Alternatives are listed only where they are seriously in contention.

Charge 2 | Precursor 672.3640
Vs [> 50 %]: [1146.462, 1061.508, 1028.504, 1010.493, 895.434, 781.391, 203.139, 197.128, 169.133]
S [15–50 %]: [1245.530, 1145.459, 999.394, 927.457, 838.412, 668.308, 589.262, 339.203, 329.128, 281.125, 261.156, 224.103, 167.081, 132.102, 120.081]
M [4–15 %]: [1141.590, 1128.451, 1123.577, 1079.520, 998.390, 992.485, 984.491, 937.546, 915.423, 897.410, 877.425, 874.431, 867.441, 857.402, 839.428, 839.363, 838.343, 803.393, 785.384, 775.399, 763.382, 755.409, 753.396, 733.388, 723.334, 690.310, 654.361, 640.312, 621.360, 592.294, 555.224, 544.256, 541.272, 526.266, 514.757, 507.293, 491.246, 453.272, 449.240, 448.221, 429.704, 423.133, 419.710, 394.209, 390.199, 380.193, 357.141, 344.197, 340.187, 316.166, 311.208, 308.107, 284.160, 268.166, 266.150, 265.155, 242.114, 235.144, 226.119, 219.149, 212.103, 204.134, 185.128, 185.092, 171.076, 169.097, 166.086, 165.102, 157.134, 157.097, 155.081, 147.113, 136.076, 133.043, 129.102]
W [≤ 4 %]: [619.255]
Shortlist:
  IGPAPAFTGDTIAL - very high, 99%
Modified residues: none
Chemical formula: C62H98N14O19
Explained intensity: 24%
Bonds covered: 9 of 13
Protein match: Fibulin-2 (FBLN2, P98095)
Taxon: Homo sapiens
Cleavage: one end was not made by the enzyme
Order taken from the database: I1-P3, P5-A6, G9-D10
Assigned peaks: 120.08 is immonium F; 132.10 is y1+; 185.13 is y2-H2O+; 203.14 is y2+; 226.12 is int(GPA); 266.15 is int(PAP); 268.17 is b3+; 311.21 is a4+; 316.17 is int(PAF); 339.20 is b4+; 507.29 is b6+; 589.26 is int(PAFTGD); 654.36 is b7+; 755.41 is b8+; 927.46 is b10+; 1010.49 is b11-H2O+; 1028.50 is b11+; 1123.58 is b12-H2O+; 1141.59 is b12+

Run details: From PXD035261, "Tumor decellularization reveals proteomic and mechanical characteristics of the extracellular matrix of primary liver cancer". The sample was sourced from Homo sapiens. Proteolytic enzyme: trypsin. MS2 spectra: HCD, acquired on Orbitrap Fusion Lumos.